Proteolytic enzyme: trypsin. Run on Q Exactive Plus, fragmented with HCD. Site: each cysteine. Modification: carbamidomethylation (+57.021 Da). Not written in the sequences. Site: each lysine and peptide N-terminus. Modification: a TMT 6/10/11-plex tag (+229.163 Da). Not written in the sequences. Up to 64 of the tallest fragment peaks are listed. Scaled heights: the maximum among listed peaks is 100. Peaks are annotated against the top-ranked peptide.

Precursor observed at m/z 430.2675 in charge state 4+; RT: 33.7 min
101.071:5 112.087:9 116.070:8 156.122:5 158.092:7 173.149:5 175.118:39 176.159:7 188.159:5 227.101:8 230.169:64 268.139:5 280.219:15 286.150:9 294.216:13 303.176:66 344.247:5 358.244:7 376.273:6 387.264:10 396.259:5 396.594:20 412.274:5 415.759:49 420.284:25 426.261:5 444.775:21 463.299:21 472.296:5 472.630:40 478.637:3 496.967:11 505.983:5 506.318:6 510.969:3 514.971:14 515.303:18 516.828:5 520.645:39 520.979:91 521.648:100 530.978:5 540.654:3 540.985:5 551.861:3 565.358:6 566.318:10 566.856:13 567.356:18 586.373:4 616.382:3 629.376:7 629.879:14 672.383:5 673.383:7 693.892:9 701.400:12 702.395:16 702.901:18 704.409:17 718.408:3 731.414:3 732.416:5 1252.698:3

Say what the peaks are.
175.118 is y1 | 303.176 is y2 | 444.775 is y5++ | 566.318 is y7++ | 294.216 is b1++ | 358.244 is b2++ | 415.759 is b3++ | 396.594 is b4+++ | 472.630 is b6+++ | 158.092 is y1-NH3 | 286.150 is y2-NH3 | 586.373 is internal-KVE | 701.400 is internal-DKVE | 101.071 is imm Q | 112.087 is imm R-NH3 | 230.169 is cleaved tag

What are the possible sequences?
{"KQDKVEQR": "near certain, 99%"}

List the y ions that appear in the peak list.
y1, y2, y5 and y7.